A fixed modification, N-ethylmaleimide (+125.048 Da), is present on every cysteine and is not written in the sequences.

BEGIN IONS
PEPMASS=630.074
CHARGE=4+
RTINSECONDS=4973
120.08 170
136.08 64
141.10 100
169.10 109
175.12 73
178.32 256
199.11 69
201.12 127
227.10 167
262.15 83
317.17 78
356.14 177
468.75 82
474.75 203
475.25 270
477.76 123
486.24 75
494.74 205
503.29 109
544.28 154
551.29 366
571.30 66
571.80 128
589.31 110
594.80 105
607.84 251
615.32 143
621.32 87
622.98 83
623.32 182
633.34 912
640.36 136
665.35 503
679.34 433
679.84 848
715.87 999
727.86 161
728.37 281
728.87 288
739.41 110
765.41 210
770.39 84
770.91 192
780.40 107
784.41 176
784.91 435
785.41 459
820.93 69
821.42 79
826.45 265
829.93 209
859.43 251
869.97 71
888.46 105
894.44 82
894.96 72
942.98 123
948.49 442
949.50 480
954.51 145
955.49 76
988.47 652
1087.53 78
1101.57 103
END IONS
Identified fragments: 175.12 = y1 +R; 262.15 = y2 +S; 503.29 = y4 +QI; 640.36 = y5 +H; 739.41 = y6 +V; 826.45 = y7 +S; 954.51 = y8 +Q; 477.76 = y8²⁺; 1101.57 = y9 +F; 551.29 = y9²⁺; 607.84 = y10²⁺ +L; 665.35 = y11²⁺ +D; 715.87 = y12²⁺ +T; 765.41 = y13²⁺ +V; 829.93 = y14²⁺ +E; 894.44 = y15²⁺ +E; 942.98 = y16²⁺ +P; 633.34 = b5; 317.17 = b5²⁺; 859.43 = b7 +PE; 988.47 = b8 +E; 494.74 = b8²⁺; 1087.53 = b9 +V; 544.28 = b9²⁺; 594.80 = b10²⁺ +T; 623.32 = y5-NH3; 468.75 = y8-H2O²⁺; 820.93 = y14-H2O²⁺; 821.42 = y14-NH3²⁺; 615.32 = b5-H2O; 199.11 = int. TP; 201.12 = int. VT; 227.10 = int. PE; 356.14 = int. PEE; 120.08 = immonium F
Top candidate: FRDLTPEEVTDLFQSVHQISR (99%)
Modifications: none
Elemental formula: C111H173N31O36
Matched intensity: 55%
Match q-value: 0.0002
Precursor neutral mass: 2516.267 Da
Order not fixed by the main ion series: F1-T5, Q18-I19

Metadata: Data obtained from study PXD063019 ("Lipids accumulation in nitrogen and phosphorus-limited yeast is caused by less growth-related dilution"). The study's record names Yarrowia lipolytica and Rhodotorula toruloides. Recorded for this sample: strain: IFO0880; material: cells; method: label-free data-dependent acquisition, Orbitrap Fusion Lumos. The peptides result from digestion with trypsin. Precursors were fragmented using HCD.